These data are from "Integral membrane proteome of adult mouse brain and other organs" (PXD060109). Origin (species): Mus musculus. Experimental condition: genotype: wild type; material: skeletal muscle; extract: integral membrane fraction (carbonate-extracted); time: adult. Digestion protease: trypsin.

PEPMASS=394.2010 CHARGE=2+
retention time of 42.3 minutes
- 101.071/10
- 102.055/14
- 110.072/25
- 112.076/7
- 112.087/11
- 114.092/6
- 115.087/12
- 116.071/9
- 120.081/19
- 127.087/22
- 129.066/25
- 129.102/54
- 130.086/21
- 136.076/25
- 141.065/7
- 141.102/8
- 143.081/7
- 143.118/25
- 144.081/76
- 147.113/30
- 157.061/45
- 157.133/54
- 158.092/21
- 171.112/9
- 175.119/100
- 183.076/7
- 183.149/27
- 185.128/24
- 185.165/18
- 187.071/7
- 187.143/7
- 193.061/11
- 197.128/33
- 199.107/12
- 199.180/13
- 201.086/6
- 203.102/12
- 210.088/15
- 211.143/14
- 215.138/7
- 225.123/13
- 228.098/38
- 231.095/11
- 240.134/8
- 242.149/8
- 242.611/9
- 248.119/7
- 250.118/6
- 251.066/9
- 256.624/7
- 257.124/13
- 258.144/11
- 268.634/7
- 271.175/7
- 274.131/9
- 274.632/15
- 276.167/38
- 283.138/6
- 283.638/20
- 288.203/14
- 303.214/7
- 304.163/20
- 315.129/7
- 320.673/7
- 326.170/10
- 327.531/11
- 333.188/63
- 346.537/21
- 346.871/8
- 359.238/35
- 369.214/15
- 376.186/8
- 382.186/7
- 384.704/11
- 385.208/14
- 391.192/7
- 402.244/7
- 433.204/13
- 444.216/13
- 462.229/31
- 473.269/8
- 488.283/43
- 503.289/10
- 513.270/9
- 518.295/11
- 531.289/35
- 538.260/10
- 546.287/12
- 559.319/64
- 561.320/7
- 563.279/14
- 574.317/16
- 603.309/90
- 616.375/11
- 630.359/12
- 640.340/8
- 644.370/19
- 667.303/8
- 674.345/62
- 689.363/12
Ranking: {"[Gln->pyro-Glu]-QLTEGTR": "98%"}
Mods: cyclisation to pyroglutamate on the N-terminus | Monoisotopic mass: 786.3872 Da | Precursor mass error: +0.3 ppm | Share of listed intensity explained: 20% | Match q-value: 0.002 | From protein: Myc box-dependent-interacting protein 1 (Bin1, O08539) | Location: 54-60 | Taxon: Mus musculus | Residues whose order the peaks leave open: Q1-L2
Peaks accounted for: y1 = 175.119, y3 = 333.188, y2 = 276.167, a2 = 197.128, y4 = 462.229, y1-17 = 158.092, y5 = 563.279, imm. E = 102.055, y4-18 = 444.216, b2 = 225.123, imm. R-17 = 112.087, imm. Q = 101.071, b3 = 326.170
Further peaks fit a co-eluting peptide: LAGIEER, charge 2, m/z 394.22; its peaks: b2 = 185.128, b3 = 242.149, y2 = 304.163, y3 = 433.204, y4 = 546.287, y5 = 603.309, y6 = 674.345